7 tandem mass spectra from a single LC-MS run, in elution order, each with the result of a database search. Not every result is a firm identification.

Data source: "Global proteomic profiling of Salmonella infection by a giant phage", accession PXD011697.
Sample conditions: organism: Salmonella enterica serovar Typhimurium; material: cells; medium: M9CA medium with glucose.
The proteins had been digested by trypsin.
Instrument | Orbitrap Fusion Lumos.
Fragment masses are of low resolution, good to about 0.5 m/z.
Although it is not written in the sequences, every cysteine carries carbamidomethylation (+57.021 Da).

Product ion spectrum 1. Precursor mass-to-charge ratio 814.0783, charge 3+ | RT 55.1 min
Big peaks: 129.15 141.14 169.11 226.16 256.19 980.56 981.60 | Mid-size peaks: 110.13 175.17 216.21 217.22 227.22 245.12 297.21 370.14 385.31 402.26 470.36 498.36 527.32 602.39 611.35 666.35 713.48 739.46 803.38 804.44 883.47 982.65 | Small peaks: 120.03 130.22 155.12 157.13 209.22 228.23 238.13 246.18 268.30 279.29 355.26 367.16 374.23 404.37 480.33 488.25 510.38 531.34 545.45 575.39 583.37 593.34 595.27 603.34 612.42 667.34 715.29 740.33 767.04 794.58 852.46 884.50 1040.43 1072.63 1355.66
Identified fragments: 175.17 y_1 +R, 246.18 y_2 +A, 595.27 y_5 +TM[+15.9949]T, 666.35 y_6 +A, 803.38 y_7 +H, 402.26 y_7 2+, 767.04 y_14 2+, 715.29 y_20 3+, 169.11 b_2 +AP, 297.21 b_3 +K, 226.16 b_5 2+ +PG, 794.58 b_8 +TEL, 157.13 y_1-H2O, 279.29 b_3-H2O, 141.14 a_2, 110.13 H immonium, 667.34 y_6 13C
Ranked matches: {"APKPGTELLLGDDESIHATM[+15.9949]TAR at M+1": "99%"}

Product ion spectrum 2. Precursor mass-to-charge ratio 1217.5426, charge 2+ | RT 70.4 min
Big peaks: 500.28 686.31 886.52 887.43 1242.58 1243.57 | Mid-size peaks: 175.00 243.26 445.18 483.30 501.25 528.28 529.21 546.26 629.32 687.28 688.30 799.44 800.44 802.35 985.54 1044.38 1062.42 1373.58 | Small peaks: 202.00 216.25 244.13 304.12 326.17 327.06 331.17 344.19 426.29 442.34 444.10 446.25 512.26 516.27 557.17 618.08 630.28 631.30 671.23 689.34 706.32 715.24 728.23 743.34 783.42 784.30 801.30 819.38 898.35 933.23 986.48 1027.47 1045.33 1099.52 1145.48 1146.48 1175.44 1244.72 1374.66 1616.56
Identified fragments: 175.00 y_1 +R, 304.12 y_2 +E, 500.28 y_4 +PV, 629.32 y_5 +E, 686.31 y_6 +G, 799.44 y_7 +L, 886.52 y_8 +S, 985.54 y_9 +V, 1145.48 y_10 +C, 1242.58 y_11 +P, 1373.58 y_12 +M, 202.00 b_2 +SN, 331.17 b_3 +Q[+0.9840], 445.18 b_4 +N, 546.26 b_5 +T, 706.32 b_6 +C, 819.38 b_7 +I, 933.23 b_8 +N, 483.30 y_4-NH3, 528.28 b_5-H2O, 529.21 b_5-NH3, 802.35 b_7-NH3, 1044.38 b_9-NH3, 1175.44 b_10-NH3, 501.25 y_4 13C, 687.28 y_6 13C, 800.44 y_7 13C, 887.43 y_8 13C, 1045.33 b_9-NH3 13C, 1374.66 y_12 13C
Ranked matches: {"SNQ[+0.9840]NTCINQMPCVSLGEPVER": "55%", "SN[+0.9840]QNTCINQMPCVSLGEPVER": "35%", "SNQN[+0.9840]TCINQMPCVSLGEPVER": "5%"}
The site of the modification is ambiguous.

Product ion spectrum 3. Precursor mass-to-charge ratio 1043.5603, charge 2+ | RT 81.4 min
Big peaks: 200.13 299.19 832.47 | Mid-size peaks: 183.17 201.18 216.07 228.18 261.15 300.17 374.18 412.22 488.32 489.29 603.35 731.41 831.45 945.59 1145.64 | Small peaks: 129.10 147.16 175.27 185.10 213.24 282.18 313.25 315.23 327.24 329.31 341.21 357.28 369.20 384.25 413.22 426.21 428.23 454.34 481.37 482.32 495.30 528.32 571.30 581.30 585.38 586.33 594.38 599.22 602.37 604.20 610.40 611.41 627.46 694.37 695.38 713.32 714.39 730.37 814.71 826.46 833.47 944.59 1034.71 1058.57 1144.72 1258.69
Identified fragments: 147.16 y_1 +K, 261.15 y_2 +N, 374.18 y_3 +L, 489.29 y_4 +N[+0.9840], 603.35 y_5 +N, 731.41 y_6 +Q, 832.47 y_7 +T, 945.59 y_8 +L, 1058.57 y_9 +L, 1145.64 y_10 +S, 1258.69 y_11 +L, 730.37 y_13 2+ +NS, 200.13 b_2 +AQ, 299.19 b_3 +V, 412.22 b_4 +I, 627.46 b_6 +NT, 129.10 y_1-H2O, 357.28 y_3-NH3, 585.38 y_5-H2O, 714.39 y_6-NH3, 183.17 b_2-NH3, 282.18 b_3-NH3, 610.40 b_6-NH3, 384.25 a_4, 1034.71 p-H2O 2+, 604.20 y_5 13C, 833.47 y_7 13C
Ranked matches: {"AQVINTNSLSLLTQNN[+0.9840]LNK": "55%", "AQVINTNSLSLITQNN[+0.9840]INK": "25%", "AQVINTNSLSLITQN[+0.9840]NINK": "15%"}

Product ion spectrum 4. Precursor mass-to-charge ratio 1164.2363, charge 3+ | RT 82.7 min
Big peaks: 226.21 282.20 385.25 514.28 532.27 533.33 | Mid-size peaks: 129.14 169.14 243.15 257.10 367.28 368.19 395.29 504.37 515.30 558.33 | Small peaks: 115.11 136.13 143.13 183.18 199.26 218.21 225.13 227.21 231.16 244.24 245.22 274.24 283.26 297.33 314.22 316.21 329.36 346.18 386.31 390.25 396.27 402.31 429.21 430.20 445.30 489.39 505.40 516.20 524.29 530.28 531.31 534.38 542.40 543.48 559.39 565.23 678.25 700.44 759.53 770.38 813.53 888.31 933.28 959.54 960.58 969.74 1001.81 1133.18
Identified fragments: 218.21 y_2 +AK, 346.18 y_3 +Q, 770.38 y_6 +M[+31.9898]NM[+15.9949], 143.13 b_2 +AA, 257.10 b_3 +N, 385.25 b_4 +K, 532.27 b_5 +F, 700.44 b_7 +PA, 813.53 b_8 +I, 367.28 b_4-H2O, 368.19 b_4-NH3, 514.28 b_5-H2O, 115.11 a_2, 504.37 a_5, 129.14 y_1-H2O or b_3 2+, 136.13 Y immonium, 386.31 b_4 13C, 533.33 b_5 13C
Ranked matches: {"AANKFPAIIYGGSEAPIAIELDHDQVM[+31.9898]NM[+15.9949]QAK": "40%"}

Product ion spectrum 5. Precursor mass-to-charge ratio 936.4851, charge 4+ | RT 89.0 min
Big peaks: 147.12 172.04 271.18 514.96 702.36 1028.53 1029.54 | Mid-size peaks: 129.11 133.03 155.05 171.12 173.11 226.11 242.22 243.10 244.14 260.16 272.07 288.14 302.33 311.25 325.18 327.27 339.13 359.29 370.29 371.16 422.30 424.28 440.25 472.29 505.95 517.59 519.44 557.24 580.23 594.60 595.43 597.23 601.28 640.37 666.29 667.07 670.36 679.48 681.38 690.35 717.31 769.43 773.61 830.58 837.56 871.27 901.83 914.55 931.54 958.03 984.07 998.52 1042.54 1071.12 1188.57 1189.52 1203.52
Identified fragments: 147.12 y_1 +K, 260.16 y_2 +L, 359.29 y_3 +V, 472.29 y_4 +I, 601.28 y_5 +E, 702.36 y_6 +T, 931.54 y_8 +TQ, 1028.53 y_9 +P, 514.96 y_9 2+, 1188.57 y_10 +C, 172.04 b_2 +GN, 271.18 b_3 +V, 370.29 b_4 +V, 597.23 b_6 +NL, 837.56 b_16 2+, 958.03 b_18 2+ +QL, 129.11 y_1-H2O, 155.05 b_2-NH3, 580.23 b_6-NH3, 666.29 b_7-H2O, 830.58 y_7 or y_15 2+, 1029.54 y_9 13C, 1189.52 y_10 13C
Ranked matches: {"GNVVNLSLGFSHPVDHQLPAGITAECPTQTEIVLK at M+1": "55%", "GNVVNLSLGFSHPVDHQ[+0.9840]LPAGITAECPTQTEIVLK": "15%", "GNVVN[+0.9840]LSLGFSHPVDHQLPAGITAECPTQTEIVLK": "10%"}

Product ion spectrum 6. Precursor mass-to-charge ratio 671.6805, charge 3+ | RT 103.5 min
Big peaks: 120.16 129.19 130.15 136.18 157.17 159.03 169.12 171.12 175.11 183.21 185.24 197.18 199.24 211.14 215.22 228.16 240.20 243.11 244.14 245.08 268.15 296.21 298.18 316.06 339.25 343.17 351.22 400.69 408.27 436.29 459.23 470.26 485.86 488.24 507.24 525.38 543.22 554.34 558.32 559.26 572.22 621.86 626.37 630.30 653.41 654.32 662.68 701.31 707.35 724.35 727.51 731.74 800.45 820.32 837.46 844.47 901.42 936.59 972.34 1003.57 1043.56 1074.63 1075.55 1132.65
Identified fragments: 844.47 y_8, 901.42 y_9 +G, 972.34 y_10 +A, 1043.56 y_11 +A, 572.22 y_12 2+ +V, 488.24 b_5, 559.26 b_6 +A, 630.30 b_7 +A, 701.31 b_8 +A, 800.45 b_9 +V, 485.86 b_11 2+ +AV, 120.16 F immonium
Ranked matches: {"[+26.0157]-FGVSAAAAVAVAAGPAEAAEEK": "30%"}

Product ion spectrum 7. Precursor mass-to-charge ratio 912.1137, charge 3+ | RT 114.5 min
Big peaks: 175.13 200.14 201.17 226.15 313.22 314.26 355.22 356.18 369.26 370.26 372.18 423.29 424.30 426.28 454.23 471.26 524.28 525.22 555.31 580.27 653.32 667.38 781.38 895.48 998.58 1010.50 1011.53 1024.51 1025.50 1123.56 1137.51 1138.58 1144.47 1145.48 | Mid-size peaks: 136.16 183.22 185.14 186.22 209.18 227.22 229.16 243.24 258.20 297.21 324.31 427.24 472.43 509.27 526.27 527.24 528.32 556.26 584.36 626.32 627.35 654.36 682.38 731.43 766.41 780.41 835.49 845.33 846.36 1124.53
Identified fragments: nothing assigned
Ranked matches: unknown